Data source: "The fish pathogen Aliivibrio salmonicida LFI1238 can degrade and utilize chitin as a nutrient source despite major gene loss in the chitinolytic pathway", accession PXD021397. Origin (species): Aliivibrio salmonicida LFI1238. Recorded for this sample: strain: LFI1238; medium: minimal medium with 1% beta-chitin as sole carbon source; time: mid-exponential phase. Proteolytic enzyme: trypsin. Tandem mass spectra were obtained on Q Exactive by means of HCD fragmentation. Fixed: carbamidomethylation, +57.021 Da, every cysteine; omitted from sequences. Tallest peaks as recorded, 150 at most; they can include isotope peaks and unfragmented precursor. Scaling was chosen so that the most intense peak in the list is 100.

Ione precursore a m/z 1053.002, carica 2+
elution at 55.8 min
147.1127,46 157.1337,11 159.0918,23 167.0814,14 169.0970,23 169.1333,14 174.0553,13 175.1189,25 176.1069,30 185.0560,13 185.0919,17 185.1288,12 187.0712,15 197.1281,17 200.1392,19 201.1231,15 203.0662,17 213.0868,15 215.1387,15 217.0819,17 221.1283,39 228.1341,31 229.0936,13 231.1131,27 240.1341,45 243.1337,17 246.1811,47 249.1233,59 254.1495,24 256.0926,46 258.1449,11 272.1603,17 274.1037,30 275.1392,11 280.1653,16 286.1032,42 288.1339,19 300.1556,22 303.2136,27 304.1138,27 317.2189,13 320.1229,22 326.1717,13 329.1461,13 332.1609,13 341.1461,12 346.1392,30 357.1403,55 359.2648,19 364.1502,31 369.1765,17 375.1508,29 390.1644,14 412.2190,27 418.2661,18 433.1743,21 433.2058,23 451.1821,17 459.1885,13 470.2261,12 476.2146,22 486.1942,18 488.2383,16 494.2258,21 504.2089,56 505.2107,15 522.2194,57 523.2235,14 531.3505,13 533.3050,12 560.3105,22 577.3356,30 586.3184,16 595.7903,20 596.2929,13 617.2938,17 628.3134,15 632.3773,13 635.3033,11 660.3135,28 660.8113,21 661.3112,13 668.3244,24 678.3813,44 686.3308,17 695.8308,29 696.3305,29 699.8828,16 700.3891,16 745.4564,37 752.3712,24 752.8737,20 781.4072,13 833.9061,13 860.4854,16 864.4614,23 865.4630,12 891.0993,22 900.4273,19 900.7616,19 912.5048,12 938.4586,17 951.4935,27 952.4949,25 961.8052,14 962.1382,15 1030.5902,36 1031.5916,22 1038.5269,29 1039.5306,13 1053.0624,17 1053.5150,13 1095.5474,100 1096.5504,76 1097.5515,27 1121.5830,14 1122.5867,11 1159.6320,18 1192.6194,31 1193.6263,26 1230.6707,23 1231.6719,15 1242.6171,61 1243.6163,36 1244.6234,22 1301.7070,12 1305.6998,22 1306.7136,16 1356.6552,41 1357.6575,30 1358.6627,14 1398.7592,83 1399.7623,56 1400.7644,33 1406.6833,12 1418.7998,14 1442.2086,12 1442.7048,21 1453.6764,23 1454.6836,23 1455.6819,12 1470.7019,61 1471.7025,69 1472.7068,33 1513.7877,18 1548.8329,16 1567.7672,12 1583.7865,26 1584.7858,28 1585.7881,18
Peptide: FTDSAINNFGSSWTW(+31.99)LVK
ID confidence: probable, 90%
Monoisotopic mass: 2103.9902 Da
Matched intensity: 47%
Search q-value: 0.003
Source protein: Superoxide dismutase (sodB, B6ENP9)
Residues: 111-128
Species: Aliivibrio salmonicida
Observed mass: 2103.989 Da
Order taken from the database: F1-T2
Ions assigned: 1095.5474 y9, 1096.5504 y9+i, 1471.7025 y12+i, 1242.6171 y10, 1470.7019 y12, 249.1233 b2, 522.2194 b5, 504.2089 b5-18, 246.1811 y2, 147.1127 y1, 256.0926 internal-DSA-18, 678.3813 y5, 286.1032 internal-TDS-18, 1356.6552 y11, 221.1283 a2, 1243.6163 y10+i, 1472.7068 y12+2i, 364.1502 b3, 577.3356 y4, 346.1392 b3-18, 1357.6575 y11+i, 274.1037 internal-DSA, 1038.5269 y8, 375.1508 internal-TDSA, 1584.7858 y13+i, 231.1131 b2-18, 1097.5515 y9+2i, 304.1138 internal-TDS, 951.4935 y7, 1583.7865 y13, 952.4949 y7+i, 254.1495 internal-SAI-18, 159.0918 imm. W, 1453.6764 y12-17, 1454.6836 y12-17+i, 433.2058 internal-TW(+31.99)L, 864.4614 y6, 1244.6234 y10+2i, 560.3105 y4-17, 433.1743 b4-18, 494.2258 a5, 359.2648 y3, 1585.7881 y13+2i, 451.1821 b4, 272.1603 internal-SAI, 617.2938 b6-18, 505.2107 b5-18+i, 1358.6627 y11+2i, 523.2235 b5+i, 1039.5306 y8+i, 1455.6819 y12-17+2i, 865.4630 y6+i, 635.3033 b6